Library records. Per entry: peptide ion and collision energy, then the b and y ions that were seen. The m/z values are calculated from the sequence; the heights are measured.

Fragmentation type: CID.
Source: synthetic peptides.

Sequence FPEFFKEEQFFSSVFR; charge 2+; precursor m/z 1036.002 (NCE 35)
<p m="322.187" h="40"/> y2; <p m="374.171" h="130"/> b3; <p m="421.256" h="30"/> y3;
<p m="508.288" h="100"/> y4; <p m="509.261" h="20"/> y8++; <p m="521.239" h="120"/> b4;
<p m="595.320" h="210"/> y5; <p m="668.308" h="120"/> b5; <p m="702.351" h="140"/> y11++;
<p m="738.845" h="20"/> b11++; <p m="742.388" h="310"/> y6; <p m="775.886" h="80"/> y12++;
<p m="796.403" h="210"/> b6; <p m="825.877" h="10"/> b13++; <p m="849.420" h="719"/> y13++;
<p m="889.457" h="440"/> y7; <p m="913.941" h="390"/> y14++; <p m="925.445" h="120"/> b7;
<p m="962.467" h="539"/> y15++; <p m="1017.515" h="729"/> y8; <p m="1054.488" h="170"/> b8;
<p m="1146.558" h="629"/> y9; <p m="1182.547" h="170"/> b9; <p m="1275.600" h="999"/> y10;
<p m="1329.615" h="120"/> b10; <p m="1403.695" h="559"/> y11; <p m="1476.683" h="140"/> b11;
<p m="1550.764" h="390"/> y12; <p m="1563.715" h="80"/> b12; <p m="1650.747" h="30"/> b13;
<p m="1697.832" h="220"/> y13; <p m="1749.816" h="40"/> b14; <p m="1826.875" h="80"/> y14;
<p m="1896.884" h="40"/> b15

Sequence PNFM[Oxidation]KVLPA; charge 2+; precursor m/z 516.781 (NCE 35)
<p m="187.108" h="779"/> y2; <p m="212.103" h="50"/> b2; <p m="300.192" h="130"/> y3;
<p m="359.171" h="20"/> b3; <p m="367.189" h="10"/> b6++; <p m="399.260" h="70"/> y4;
<p m="411.233" h="20"/> y7++; <p m="423.731" h="80"/> b7++; <p m="468.255" h="50"/> y8++;
<p m="472.257" h="779"/> b8++; <p m="506.207" h="70"/> b4; <p m="527.355" h="10"/> y5;
<p m="634.302" h="130"/> b5; <p m="674.391" h="20"/> y6; <p m="733.370" h="90"/> b6;
<p m="821.459" h="80"/> y7; <p m="846.454" h="999"/> b7; <p m="935.502" h="30"/> y8

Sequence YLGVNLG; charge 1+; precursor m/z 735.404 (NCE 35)
<p m="277.155" h="80"/> b2; <p m="303.166" h="50"/> y3; <p m="334.176" h="60"/> b3;
<p m="402.235" h="10"/> y4; <p m="433.245" h="200"/> b4; <p m="459.256" h="70"/> y5;
<p m="547.287" h="310"/> b5; <p m="660.372" h="999"/> b6

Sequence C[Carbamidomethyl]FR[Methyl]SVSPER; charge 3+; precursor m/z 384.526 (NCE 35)
<p m="175.119" h="80"/> y1; <p m="201.111" h="290"/> y3++; <p m="239.615" h="40"/> b3++;
<p m="244.627" h="310"/> y4++; <p m="283.131" h="60"/> b4++; <p m="294.161" h="40"/> y5++;
<p m="304.162" h="90"/> y2; <p m="308.106" h="40"/> b2; <p m="332.665" h="410"/> b5++;
<p m="376.181" h="519"/> b6++; <p m="401.214" h="999"/> y3; <p m="422.735" h="280"/> y7++;
<p m="424.708" h="20"/> b7++; <p m="478.223" h="40"/> b3; <p m="488.246" h="939"/> y4;
<p m="489.229" h="160"/> b8++; <p m="496.270" h="120"/> y8++; <p m="565.255" h="80"/> b4;
<p m="587.315" h="30"/> y5; <p m="664.324" h="140"/> b5; <p m="674.347" h="10"/> y6;
<p m="751.356" h="80"/> b6

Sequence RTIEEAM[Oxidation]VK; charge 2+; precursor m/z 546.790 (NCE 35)
<p m="246.181" h="210"/> y2; <p m="258.156" h="40"/> b2; <p m="350.685" h="100"/> b6++;
<p m="371.240" h="70"/> b3; <p m="393.217" h="80"/> y3; <p m="418.215" h="10"/> y7++;
<p m="424.203" h="160"/> b7++; <p m="464.254" h="639"/> y4; <p m="468.739" h="30"/> y8++;
<p m="473.737" h="30"/> b8++; <p m="500.283" h="470"/> b4; <p m="593.296" h="240"/> y5;
<p m="629.325" h="999"/> b5; <p m="700.362" h="450"/> b6; <p m="722.339" h="60"/> y6;
<p m="835.423" h="60"/> y7; <p m="847.398" h="859"/> b7; <p m="936.471" h="200"/> y8;
<p m="946.466" h="749"/> b8

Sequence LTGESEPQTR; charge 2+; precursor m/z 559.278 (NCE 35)
<p m="175.119" h="20"/> y1; <p m="215.139" h="200"/> b2; <p m="272.160" h="10"/> b3;
<p m="276.167" h="40"/> y2; <p m="359.180" h="10"/> y6++; <p m="401.203" h="170"/> b4;
<p m="404.225" h="20"/> y3; <p m="452.212" h="100"/> y8++; <p m="488.235" h="50"/> b5;
<p m="501.278" h="999"/> y4; <p m="502.736" h="470"/> y9++; <p m="617.278" h="200"/> b6;
<p m="630.321" h="230"/> y5; <p m="717.353" h="669"/> y6; <p m="842.389" h="20"/> b8;
<p m="846.395" h="80"/> y7; <p m="903.417" h="979"/> y8; <p m="943.437" h="30"/> b9;
<p m="1004.464" h="60"/> y9

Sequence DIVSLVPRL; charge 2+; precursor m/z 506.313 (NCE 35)
<p m="229.118" h="420"/> b2; <p m="288.203" h="20"/> y2; <p m="328.187" h="390"/> b3;
<p m="385.256" h="859"/> y3; <p m="392.258" h="410"/> y7++; <p m="415.219" h="170"/> b4;
<p m="440.766" h="50"/> b8++; <p m="448.800" h="20"/> y8++; <p m="484.324" h="999"/> y4;
<p m="528.303" h="270"/> b5; <p m="597.408" h="250"/> y5; <p m="627.371" h="659"/> b6;
<p m="684.440" h="809"/> y6; <p m="783.509" h="529"/> y7; <p m="880.525" h="20"/> b8

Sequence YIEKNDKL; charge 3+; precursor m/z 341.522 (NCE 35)
<p m="132.102" h="20"/> y1; <p m="245.137" h="20"/> y4++; <p m="260.197" h="40"/> y2;
<p m="267.650" h="10"/> b4++; <p m="277.155" h="160"/> b2; <p m="309.184" h="50"/> y5++;
<p m="324.671" h="30"/> b5++; <p m="373.706" h="999"/> y6++; <p m="430.248" h="689"/> y7++;
<p m="446.232" h="20"/> b7++; <p m="489.267" h="30"/> y4; <p m="617.362" h="10"/> y5

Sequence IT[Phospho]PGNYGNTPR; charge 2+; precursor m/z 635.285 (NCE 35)
<p m="272.172" h="30"/> y2; <p m="295.105" h="120"/> b2; <p m="373.219" h="20"/> y3;
<p m="487.262" h="10"/> y4; <p m="488.236" h="999"/> y9++; <p m="544.284" h="170"/> y5;
<p m="563.223" h="30"/> b5; <p m="578.743" h="40"/> y10++; <p m="707.347" h="80"/> y6;
<p m="821.390" h="30"/> y7; <p m="878.411" h="20"/> y8; <p m="975.464" h="330"/> y9

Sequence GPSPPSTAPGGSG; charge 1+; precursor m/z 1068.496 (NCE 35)
<p m="374.167" h="50"/> y5; <p m="436.219" h="10"/> b5; <p m="445.204" h="30"/> y6;
<p m="523.251" h="20"/> b6; <p m="624.299" h="70"/> b7; <p m="633.284" h="20"/> y8;
<p m="695.336" h="450"/> b8; <p m="730.337" h="50"/> y9; <p m="792.389" h="20"/> b9;
<p m="827.389" h="999"/> y10; <p m="906.432" h="40"/> b11; <p m="914.421" h="110"/> y11;
<p m="993.464" h="50"/> b12

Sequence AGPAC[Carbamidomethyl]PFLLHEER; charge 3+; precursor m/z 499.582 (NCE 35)
<p m="457.186" h="999"/> b5; <p m="520.780" h="70"/> y8++; <p m="600.795" h="110"/> y9++;
<p m="636.314" h="50"/> y10++; <p m="684.840" h="120"/> y11++; <p m="713.351" h="10"/> y12++